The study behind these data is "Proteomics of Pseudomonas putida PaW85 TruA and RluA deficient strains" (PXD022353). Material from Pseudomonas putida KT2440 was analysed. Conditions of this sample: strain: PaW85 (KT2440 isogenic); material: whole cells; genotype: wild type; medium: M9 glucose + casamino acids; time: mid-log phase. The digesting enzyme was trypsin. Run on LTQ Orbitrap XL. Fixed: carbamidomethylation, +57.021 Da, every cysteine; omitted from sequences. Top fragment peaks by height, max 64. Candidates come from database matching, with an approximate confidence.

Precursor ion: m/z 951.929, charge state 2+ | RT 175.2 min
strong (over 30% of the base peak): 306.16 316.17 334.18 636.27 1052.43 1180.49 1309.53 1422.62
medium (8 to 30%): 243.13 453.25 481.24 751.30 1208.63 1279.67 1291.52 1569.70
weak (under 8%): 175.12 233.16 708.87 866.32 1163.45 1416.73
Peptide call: FSVFIEQVSDDGGTDMR
Conf.: firm, 99%
Molecular formula: C81H123N21O30S
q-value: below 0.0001
Protein: Sigma factor AlgU regulatory protein MucB (mucB, Q88MY9)
Residues: 256-272
Taxon: Pseudomonas putida
Neutral mass: 1901.843 Da
Order not fixed by the main ion series: F1-V3, V8-S9, G12-D15
Marked peaks:
y12: 1309.53
y2: 306.16
b3-H2O: 316.17
y10: 1052.43
y13: 1422.62
b3: 334.18
y6: 636.27
y11: 1180.49
y7: 751.30
y14: 1569.70
a4: 453.25
internal-IE: 243.13
b4: 481.24
y12-H2O: 1291.52
y1: 175.12
y8: 866.32
y11-NH3: 1163.45